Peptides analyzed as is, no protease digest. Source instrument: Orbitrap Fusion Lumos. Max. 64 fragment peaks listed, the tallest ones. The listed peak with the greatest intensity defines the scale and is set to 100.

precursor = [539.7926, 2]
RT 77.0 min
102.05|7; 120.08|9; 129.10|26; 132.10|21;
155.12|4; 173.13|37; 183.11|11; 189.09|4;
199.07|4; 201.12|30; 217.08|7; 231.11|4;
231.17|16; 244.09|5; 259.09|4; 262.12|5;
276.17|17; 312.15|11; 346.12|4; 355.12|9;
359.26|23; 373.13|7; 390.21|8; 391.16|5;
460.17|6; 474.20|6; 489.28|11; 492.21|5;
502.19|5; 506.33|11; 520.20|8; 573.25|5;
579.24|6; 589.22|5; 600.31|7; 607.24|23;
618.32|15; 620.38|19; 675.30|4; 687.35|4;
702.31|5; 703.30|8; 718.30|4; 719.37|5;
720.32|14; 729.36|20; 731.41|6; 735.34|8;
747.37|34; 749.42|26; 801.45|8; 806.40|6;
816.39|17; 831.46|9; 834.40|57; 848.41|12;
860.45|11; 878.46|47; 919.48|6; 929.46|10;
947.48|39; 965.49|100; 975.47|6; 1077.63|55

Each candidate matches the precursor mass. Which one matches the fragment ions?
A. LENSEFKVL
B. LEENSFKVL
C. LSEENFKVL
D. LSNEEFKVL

Candidate C. The b and y ions that match come to 9 for A, 9 for B, 13 for C and 11 for D.

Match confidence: 0.99
Explained peaks: y8 (965.49) | y7 (878.46) | b8 (947.48) | a2 (173.13) | b2 (201.12) | y6 (749.42) | y3 (359.26) | y1 (132.10) | y5 (620.38) | int FK (276.17) | y2 (231.17) | b6 (720.32) | b7 (848.41) | int NFKV (489.28) | b2-H2O (183.11) | y4 (506.33) | b3-H2O (312.15) | y7-H2O (860.45) | b8-H2O (929.46) | int EEN-H2O (355.12) | imm F (120.08) | int NFK (390.21) | b6-NH3 (703.30) | int EENF (520.20) | int SE (217.08) | imm E (102.05) | int EEN (373.13) | int SEEN (460.17) | a8 (919.48) | b5 (573.25) | int NF (262.12) | b6-H2O (702.31) | int ENF (391.16) | int EN (244.09) | int SE-H2O (199.07) | int SE-CO (189.09) | int SEE (346.12) | int EE (259.09)